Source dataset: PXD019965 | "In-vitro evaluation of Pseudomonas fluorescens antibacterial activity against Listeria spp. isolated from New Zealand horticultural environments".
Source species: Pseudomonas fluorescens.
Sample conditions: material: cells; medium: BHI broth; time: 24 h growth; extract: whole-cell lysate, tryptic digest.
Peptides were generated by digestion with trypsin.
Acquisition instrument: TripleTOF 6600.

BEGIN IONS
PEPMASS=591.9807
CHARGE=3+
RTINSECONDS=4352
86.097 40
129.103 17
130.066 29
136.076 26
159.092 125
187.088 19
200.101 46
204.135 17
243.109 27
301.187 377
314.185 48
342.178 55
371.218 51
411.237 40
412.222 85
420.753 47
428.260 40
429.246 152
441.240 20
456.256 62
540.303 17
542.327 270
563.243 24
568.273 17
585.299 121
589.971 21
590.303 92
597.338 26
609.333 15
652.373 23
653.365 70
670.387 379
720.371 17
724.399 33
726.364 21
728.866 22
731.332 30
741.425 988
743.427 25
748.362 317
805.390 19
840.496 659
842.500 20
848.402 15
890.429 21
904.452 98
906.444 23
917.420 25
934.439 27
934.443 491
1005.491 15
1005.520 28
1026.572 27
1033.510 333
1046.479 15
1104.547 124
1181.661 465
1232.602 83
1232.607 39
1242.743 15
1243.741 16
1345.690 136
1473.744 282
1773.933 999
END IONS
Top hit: GKGNVEYWVAQIQPGK, firm, 99%
Modifications: none
Theoretical neutral mass: 1772.9210 Da
Precursor error: -0.4 ppm
Explained intensity: 84%
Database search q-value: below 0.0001
Stretches of unproven order: G1-V5, G15-K16
Identified fragments: 204.135 = y2, 301.187 = y3, 429.246 = y4, 542.327 = y5, 670.387 = y6, 741.425 = y7, 371.218 = y7^2, 840.496 = y8, 420.753 = y8^2, 1026.572 = y9, 456.256 = b5, 585.299 = b6, 748.362 = b7, 934.443 = b8, 1033.510 = b9, 1104.547 = b10, 1232.607 = b11, 1345.690 = b12, 1473.744 = b13, 129.103 = y1-18, 411.237 = y4-18, 412.222 = y4-17, 653.365 = y6-17, 724.399 = y7-17, 568.273 = b6-17, 731.332 = b7-17, 917.420 = b8-17, 728.866 = b13-17^2, 428.260 = a5, 720.371 = a7, 906.444 = a8, 1005.520 = a9, 1773.933 = p, 200.101 = AQ internal, 86.097 = imm(L/I), 136.076 = imm(Y), 159.092 = imm(W)